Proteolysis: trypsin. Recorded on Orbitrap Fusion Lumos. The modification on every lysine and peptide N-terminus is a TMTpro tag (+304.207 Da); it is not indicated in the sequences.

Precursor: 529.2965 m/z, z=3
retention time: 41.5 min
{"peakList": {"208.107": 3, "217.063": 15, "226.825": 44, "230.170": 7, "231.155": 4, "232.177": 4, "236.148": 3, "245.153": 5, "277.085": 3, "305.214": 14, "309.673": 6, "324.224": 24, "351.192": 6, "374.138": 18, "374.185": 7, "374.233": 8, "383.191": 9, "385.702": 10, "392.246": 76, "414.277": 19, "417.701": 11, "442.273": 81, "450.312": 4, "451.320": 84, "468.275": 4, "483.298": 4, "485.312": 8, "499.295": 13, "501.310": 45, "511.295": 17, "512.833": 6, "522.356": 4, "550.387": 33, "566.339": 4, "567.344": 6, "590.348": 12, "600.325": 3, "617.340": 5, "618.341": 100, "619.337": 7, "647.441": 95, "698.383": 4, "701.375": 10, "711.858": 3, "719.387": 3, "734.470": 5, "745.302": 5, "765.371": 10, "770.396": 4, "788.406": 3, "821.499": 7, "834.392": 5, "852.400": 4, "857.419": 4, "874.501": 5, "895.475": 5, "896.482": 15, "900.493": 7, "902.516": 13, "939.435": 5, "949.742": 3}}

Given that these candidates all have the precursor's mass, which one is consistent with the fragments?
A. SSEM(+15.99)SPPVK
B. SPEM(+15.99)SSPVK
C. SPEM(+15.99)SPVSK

Candidate B.

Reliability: 99%
Identified fragments:
ion	m/z
b3	618.34
y3	647.44
y1	451.32
b1	392.25
y2	550.39
y3++	324.22
int(PEM(+15.99))	374.14
whole tag	305.21
a3	590.35
b4	765.37
b4-CH4SO	701.38
y5	821.50
b5-H2O	834.39
b6	939.44
y4	734.47
b5	852.40
b5-CH4SO	788.41
b3-H2O	600.33
int(EM(+15.99))	277.09